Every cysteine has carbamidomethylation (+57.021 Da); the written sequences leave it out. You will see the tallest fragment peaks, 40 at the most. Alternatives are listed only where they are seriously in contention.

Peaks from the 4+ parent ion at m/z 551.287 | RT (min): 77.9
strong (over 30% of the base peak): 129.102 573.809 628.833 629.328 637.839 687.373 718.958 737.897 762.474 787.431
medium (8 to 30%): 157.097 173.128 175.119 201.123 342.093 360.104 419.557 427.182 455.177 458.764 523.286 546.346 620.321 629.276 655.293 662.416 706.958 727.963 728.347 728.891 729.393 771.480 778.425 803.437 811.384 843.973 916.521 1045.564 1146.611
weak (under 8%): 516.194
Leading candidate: GVEDDLVTVQTELNEEKKR 0.99
Modified residues: none | Elemental formula: C92H156N26O36 | Monoisotopic mass: 2201.1176 Da | Bonds covered: 11 of 18 | Measured neutral mass: 2201.119 Da | Residues the ladder does not order: G1-V2, E3-D5, N14-K18
Annotated peaks:
| m/z | ion |
|---|---|
| 129.102 | a2 |
| 157.097 | b2 |
| 173.128 | int VT-CO |
| 175.119 | y1 |
| 201.123 | int VT |
| 342.093 | int EDD-H2O |
| 360.104 | int EDD |
| 458.764 | y7(2+) |
| 516.194 | b5 |
| 523.286 | y8(2+) |
| 573.809 | y9(2+) |
| 628.833 | y10-H2O(2+) |
| 629.276 | b6 |
| 629.328 | y10-NH3(2+) |
| 637.839 | y10(2+) |
| 687.373 | y11(2+) |
| 728.347 | b7 |
| 728.891 | y12-H2O(2+) |
| 729.393 | y12-H2O(2+) 13C |
| 737.897 | y12(2+) |
| 778.425 | y13-H2O(2+) |
| 787.431 | y13(2+) |
| 803.437 | y6 |
| 811.384 | b8-H2O |
| 843.973 | y14(2+) |
| 916.521 | y7 |
| 1045.564 | y8 |
| 1146.611 | y9 |

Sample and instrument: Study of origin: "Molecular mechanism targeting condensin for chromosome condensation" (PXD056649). Biological source: Saccharomyces cerevisiae. Experimental condition: material: recombinant full-length Sgo1 with condensin holo-complex; treatment: BS3 crosslinking; extract: gel band, GluC then trypsin digest. Protein cleavage by trypsin. Source instrument: Orbitrap Fusion Lumos.